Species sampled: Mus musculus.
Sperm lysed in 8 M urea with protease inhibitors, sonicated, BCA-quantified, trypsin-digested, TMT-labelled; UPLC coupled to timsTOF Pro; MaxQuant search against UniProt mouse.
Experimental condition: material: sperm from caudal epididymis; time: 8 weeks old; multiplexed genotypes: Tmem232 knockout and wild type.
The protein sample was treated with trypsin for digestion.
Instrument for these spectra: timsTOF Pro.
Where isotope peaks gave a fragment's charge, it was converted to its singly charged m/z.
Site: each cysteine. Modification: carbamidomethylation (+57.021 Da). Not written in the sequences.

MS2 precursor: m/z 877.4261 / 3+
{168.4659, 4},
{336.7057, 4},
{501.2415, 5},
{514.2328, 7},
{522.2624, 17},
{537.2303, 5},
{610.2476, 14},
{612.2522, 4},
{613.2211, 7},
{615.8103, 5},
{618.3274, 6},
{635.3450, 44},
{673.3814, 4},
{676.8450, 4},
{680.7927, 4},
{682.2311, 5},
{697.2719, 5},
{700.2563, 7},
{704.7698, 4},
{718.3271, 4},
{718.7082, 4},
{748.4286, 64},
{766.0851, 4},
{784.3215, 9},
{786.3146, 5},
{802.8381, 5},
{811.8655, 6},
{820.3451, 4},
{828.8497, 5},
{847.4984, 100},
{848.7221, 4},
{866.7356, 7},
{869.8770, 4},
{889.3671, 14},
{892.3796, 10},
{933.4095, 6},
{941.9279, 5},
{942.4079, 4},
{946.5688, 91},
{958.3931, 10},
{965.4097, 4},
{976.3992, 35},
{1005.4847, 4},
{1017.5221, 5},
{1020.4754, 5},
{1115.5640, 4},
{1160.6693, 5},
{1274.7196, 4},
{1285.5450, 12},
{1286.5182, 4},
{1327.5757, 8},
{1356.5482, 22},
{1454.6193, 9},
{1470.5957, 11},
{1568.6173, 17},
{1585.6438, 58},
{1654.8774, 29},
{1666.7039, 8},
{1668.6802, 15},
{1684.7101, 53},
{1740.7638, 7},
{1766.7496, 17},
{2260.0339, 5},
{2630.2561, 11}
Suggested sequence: IYSHDGTDSPPDANDVVVILNNFK (99%)
PTMs: none; Elemental formula: C116H176N30O40; Theoretical neutral mass: 2629.2660 Da; Precursor mass error: -3.6 ppm; From protein: UDP-glucose:glycoprotein glucosyltransferase 1 (Uggt1, Q6P5E4); Taxon: Mus musculus
Peaks accounted for:
b4+ 501.2415
y4+ 522.2624
b10++ 537.2303
internal-PPDAND 610.2476
y5-NH3+ 618.3274
y5+ 635.3450
y12++ 673.3814
y6+ 748.4286
b15-H2O++ 784.3215
y7+ 847.4984
b8+ 889.3671
b17++ 892.3796
b18-NH3++ 933.4095
b18++ 941.9279
y8+ 946.5688
b9-H2O+ 958.3931
b9+ 976.3992
y10+ 1160.6693
y11+ 1274.7196
b12+ 1285.5450
b13+ 1356.5482
b14+ 1470.5957
b15-NH3+ 1568.6173
b15+ 1585.6438
y15+ 1654.8774
b16-H2O+ 1666.7039
b16+ 1684.7101
b17-NH3+ 1766.7496
precursor+ 2630.2561